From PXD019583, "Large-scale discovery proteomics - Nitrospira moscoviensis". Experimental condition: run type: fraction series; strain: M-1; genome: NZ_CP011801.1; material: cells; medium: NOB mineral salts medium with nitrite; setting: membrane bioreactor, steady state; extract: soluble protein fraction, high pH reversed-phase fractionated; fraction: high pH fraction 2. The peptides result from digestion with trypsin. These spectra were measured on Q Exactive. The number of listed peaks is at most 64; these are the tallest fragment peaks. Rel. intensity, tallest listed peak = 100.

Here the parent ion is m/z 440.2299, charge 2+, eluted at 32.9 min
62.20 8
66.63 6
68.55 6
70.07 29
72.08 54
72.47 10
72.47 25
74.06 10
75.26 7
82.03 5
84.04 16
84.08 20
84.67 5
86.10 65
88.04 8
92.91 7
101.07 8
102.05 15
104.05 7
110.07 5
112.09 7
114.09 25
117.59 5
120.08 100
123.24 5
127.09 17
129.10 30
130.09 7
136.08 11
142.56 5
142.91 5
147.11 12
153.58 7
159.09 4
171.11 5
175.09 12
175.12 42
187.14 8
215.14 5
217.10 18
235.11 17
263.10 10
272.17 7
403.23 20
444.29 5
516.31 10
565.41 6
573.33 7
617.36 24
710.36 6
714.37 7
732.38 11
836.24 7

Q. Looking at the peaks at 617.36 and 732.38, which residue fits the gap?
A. Taking the difference yields 115.02, in agreement with aspartate (D), residue mass 115.03.

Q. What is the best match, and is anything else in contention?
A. FDTLVER (98%)

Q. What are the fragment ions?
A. 120.08: Imm-F | 86.10: Imm-L/I | 72.08: Imm-V | 175.12: y1 | 617.36: y5 | 403.23: y3 | 235.11: a2 | 84.04: Imm-E-H2O | 102.05: Imm-E | 732.38: y6 | 74.06: Imm-T | 263.10: b2 | 516.31: y4 | 187.14: int. TL-CO | 88.04: Imm-D | 714.37: y6-H2O | 112.09: Imm-R-NH3 | 215.14: int. TL

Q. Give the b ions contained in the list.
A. b2.

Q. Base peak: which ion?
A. The ion Imm-F accounts for m/z 120.08: the immonium ion of phenylalanine.

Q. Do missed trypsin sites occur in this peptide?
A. None were missed.